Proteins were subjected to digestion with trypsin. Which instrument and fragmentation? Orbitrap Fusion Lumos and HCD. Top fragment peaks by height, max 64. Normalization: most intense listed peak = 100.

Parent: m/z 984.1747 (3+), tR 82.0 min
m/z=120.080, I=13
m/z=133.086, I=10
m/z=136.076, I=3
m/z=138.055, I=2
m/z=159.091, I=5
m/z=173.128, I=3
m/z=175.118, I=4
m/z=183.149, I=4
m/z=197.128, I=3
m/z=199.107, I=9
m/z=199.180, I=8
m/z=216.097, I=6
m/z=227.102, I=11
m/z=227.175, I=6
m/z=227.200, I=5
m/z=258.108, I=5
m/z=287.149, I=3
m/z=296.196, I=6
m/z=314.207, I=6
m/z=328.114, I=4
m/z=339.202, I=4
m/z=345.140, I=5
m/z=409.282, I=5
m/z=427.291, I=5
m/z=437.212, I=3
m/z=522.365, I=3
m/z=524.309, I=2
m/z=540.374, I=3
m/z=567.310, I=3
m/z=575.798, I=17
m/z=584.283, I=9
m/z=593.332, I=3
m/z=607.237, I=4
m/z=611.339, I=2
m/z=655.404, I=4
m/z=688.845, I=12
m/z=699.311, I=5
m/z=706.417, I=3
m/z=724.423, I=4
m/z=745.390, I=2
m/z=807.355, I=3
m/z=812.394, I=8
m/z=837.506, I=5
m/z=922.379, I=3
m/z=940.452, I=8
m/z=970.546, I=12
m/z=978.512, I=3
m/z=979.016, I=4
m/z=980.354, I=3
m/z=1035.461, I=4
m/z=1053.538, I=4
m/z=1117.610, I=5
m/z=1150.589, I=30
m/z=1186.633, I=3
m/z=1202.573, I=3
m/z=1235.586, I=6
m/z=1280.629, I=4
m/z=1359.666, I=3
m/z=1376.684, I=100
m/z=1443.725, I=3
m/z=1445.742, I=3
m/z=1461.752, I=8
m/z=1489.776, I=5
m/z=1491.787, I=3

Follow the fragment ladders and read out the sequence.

A precursor at m/z 984.1747 with charge 3+ means a neutral mass of 2949.502 Da.

y ions: C-terminus first, starting mass water plus a proton (19.018):
y1 175.118: +156.100 = R
y3 437.212: +262.094 = a gap (could be D + F, or M + M, in either order)
y4 584.283: +147.071 = F
y5 699.311: +115.028 = D
y6 812.394: +113.083 = L/I
y7 940.452: +128.058 = Q
y8 1053.538: +113.086 = L/I
y9 1150.589: +97.051 = P
y11 1376.684: +226.095 = a gap (could be E + P, in either order)
y12 1489.776: +113.092 = L/I
Gap between the last y ion and the whole peptide (MH+): 1460.73 = an open gap

From the N-terminus, the b series, with one proton (1.007) as its origin:
b2 227.175: +226.168 = tentatively L/I + L/I
b3 314.207: +87.032 = S
b4 427.291: +113.084 = L/I
b5 540.374: +113.083 = L/I
b6 655.404: +115.030 = D
b(n) 970.546: +315.142 = an open gap
b(n) 1117.610: +147.064 = F
b(n) 1461.752: +344.142 = an open gap

The steps fix [gap 226.168]SLLD[gap 315.142]F[gap 344.142]L[gap 226.095]PLQLDF[gap 262.094]R, where a mass stands for residues that they leave open. L = Leu or Ile.

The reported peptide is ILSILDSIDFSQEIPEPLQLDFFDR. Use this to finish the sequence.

226.168 Da is IL, whose residues add up to 226.168.
315.142 Da is SID, whose residues add up to 315.143.
344.142 Da is SQE, whose residues add up to 344.133.
226.095 Da is PE, whose residues add up to 226.095.
262.094 Da is FD, whose residues add up to 262.095.
Total: 2949.501 Da calculated, 2949.502 Da from the precursor.

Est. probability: 99%
Marked peaks:
175.118	y1
437.212	y3
584.283	y4
699.311	y5
812.394	y6
940.452	y7
1053.538	y8
1150.589	y9
575.798	y9^2
1376.684	y11
688.845	y11^2
1489.776	y12
745.390	y12^2
227.175	b2
314.207	b3
427.291	b4
540.374	b5
655.404	b6
970.546	b9
1117.610	b10
1461.752	b13
1359.666	y11-17
296.196	b3-18
409.282	b4-18
522.365	b5-18
724.423	b7-18
837.506	b8-18
1186.633	b11-18
1443.725	b13-18
199.180	a2
199.107	internal PE-28
216.097	internal SQ
227.102	internal PE
258.108	internal QE
339.202	internal PLQ
345.140	internal SQE
567.310	internal PLQLD
120.080	Imm-F